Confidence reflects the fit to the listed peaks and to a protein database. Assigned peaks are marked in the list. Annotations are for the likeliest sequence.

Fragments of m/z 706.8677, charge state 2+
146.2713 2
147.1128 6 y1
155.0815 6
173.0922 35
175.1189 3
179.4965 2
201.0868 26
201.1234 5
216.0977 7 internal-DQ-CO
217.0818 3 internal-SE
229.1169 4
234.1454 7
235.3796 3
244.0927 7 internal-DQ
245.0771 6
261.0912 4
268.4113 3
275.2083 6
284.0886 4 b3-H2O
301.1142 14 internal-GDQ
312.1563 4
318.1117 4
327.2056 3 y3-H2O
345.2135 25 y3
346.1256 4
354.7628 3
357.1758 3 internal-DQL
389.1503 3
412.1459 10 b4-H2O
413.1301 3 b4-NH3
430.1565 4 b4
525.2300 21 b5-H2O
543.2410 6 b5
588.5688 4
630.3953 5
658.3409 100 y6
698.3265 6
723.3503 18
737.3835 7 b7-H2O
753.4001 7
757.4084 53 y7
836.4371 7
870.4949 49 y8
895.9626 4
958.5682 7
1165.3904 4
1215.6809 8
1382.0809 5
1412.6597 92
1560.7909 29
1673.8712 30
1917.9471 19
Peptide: EGDQLIVPSEPTK
Conf.: 0.99
Modifications: none; Calculated mass: 1411.7195 Da; Precursor mass error: +1.0 ppm; Bond coverage: 6 of 12; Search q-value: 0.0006; From protein: DNA ligase 1 (Lig1, P37913); Location: 175-187; Species: Mus musculus; Neutral mass: 1411.721 Da; Stretches of unproven order: E1-Q4, P8-E10, P11-T12

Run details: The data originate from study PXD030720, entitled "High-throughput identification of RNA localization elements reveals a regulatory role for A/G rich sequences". The sample comes from Mus musculus. Sample conditions: material: RNA pull-down eluate from differentiated neuronal cell lysate; extract: desthiobiotinylated RNA affinity purification. The sample was digested using trypsin. Data were collected on Q Exactive HF. Processing: isotope clusters collapsed and converted to charge 1; other peaks left as measured.